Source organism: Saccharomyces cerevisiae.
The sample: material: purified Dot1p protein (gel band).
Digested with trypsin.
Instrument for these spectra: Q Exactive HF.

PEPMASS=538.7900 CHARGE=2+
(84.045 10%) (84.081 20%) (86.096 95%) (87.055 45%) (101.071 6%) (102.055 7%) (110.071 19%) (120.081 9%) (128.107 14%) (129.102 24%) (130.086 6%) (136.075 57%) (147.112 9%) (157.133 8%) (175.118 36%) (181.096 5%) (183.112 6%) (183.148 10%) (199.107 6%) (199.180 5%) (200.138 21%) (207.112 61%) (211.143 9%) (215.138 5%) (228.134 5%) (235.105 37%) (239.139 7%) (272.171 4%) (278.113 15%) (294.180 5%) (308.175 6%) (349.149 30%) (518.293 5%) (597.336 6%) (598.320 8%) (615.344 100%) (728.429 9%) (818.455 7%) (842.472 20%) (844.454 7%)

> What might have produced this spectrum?
AYNIPTIER
Posterior probability: 0.99
Alternatives: none found

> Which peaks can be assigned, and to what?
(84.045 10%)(immonium E-H2O) (84.081 20%)(?) (86.096 95%)(immonium L/I) (87.055 45%)(immonium N) (101.071 6%)(?) (102.055 7%)(immonium E) (110.071 19%)(?) (120.081 9%)(?) (128.107 14%)(?) (129.102 24%)(?) (130.086 6%)(?) (136.075 57%)(immonium Y) (147.112 9%)(?) (157.133 8%)(?) (175.118 36%)(y1) (181.096 5%)(PT-H2O internal) (183.112 6%)(?) (183.148 10%)(IP-CO internal) (199.107 6%)(PT internal) (199.180 5%)(?) (200.138 21%)(NI-CO internal) (207.112 61%)(a2) (211.143 9%)(IP internal) (215.138 5%)(TI internal) (228.134 5%)(NI internal) (235.105 37%)(b2) (239.139 7%)(?) (272.171 4%)(?) (278.113 15%)(YN internal) (294.180 5%)(?) (308.175 6%)(y5 2+) (349.149 30%)(b3) (518.293 5%)(y4) (597.336 6%)(y5-H2O) (598.320 8%)(y5-NH3) (615.344 100%)(y5) (728.429 9%)(y6) (818.455 7%)(?) (842.472 20%)(y7) (844.454 7%)(?)

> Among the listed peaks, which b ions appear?
b2 and b3.

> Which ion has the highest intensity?
The ion y5 gives the peak at m/z 615.344; it corresponds to the last 5 residues (PTIER), charge 1+.

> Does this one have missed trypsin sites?
It has none.

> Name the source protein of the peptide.
Ubiquitin carboxyl-terminal hydrolase 7 (UBP7, P40453), residues 590 to 598.